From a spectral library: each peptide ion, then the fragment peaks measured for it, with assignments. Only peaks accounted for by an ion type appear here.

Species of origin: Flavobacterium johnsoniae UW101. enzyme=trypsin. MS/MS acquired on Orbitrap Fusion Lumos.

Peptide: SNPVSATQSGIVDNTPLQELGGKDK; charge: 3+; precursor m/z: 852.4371
169.133 373 internal PV-CO
185.056 72 b2-NH3
197.128 173 internal PV
202.082 377 b2
216.097 81 internal QS
258.145 82 internal VSA
266.151 70 internal PVS-H2O
282.108 63 b3-NH3
284.161 154 internal PVS
299.135 116 b3
339.203 63 internal PLQ
398.203 82 b4
447.257 92 y4
468.246 71 internal PLQE
504.279 196 y5
542.805 139 y10++
617.362 149 y6
746.405 125 y7
857.437 140 y8-NH3
874.464 99 y8
987.548 131 y9
1000.522 76 y19++
1079.559 147 y21++
1080.056 224 y21++ isotope
1084.600 999 y10
1177.619 76 y23++
1185.647 134 y11
1299.695 177 y12
1414.718 299 y13
1513.785 288 y14
1770.936 67 y17
Est. probability: 99%

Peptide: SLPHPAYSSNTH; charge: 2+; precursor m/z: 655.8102
156.077 243 y1
169.097 19 internal PA
173.128 134 a2
201.123 42 b2
207.124 219 internal PH-CO
235.119 728 internal PH
239.114 21 y2-H2O
257.124 62 y2
293.161 52 b6-H2O++
298.176 33 b3
332.160 24 internal PAY
371.167 26 y3
403.210 20 internal PHPA
407.240 44 a4
419.191 15 internal PAYS
435.235 115 b4
438.696 27 y8++
458.199 33 y4
498.221 33 y9-H2O++
507.225 58 y9++
545.231 72 y5
555.751 98 y10++
603.325 14 b6
620.267 44 internal PAYSSN
646.801 15 prec-H2O++
647.307 18 prec-H2O++ isotope
708.294 76 y6
766.388 25 b7
779.332 64 y7
858.374 131 y8-H2O
859.363 131 y8-NH3
876.383 999 y8
995.430 28 y9-H2O
1013.442 60 y9
1054.497 27 b10
1110.495 74 y10
1127.547 17 a11
1137.531 38 b11-H2O
1155.541 28 b11
1156.538 33 b11 isotope
Est. probability: 99%

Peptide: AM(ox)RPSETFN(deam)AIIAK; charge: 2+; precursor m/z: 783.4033
147.112 375 y1
185.128 65 internal AI
200.139 124 y2-H2O
201.123 77 y2-NH3
218.150 830 y2
331.234 440 y3
375.182 79 b3
444.319 110 y4
515.357 271 y5
526.230 168 b9++
552.743 124 b10-H2O++
561.748 174 b10++
630.387 93 y6
688.306 114 b6
751.404 999 prec-CH4SO++
936.428 150 b8
987.452 559 b9-CH4SO
1051.455 434 b9
1058.490 508 b10-CH4SO
1122.489 788 b10
1171.575 467 b11-CH4SO
1191.619 117 y11
1235.572 524 b11
1284.661 273 b12-CH4SO
1320.656 117 a12
1348.642 112 b12
1355.695 238 b13-CH4SO
1419.686 84 b13
Est. probability: 99%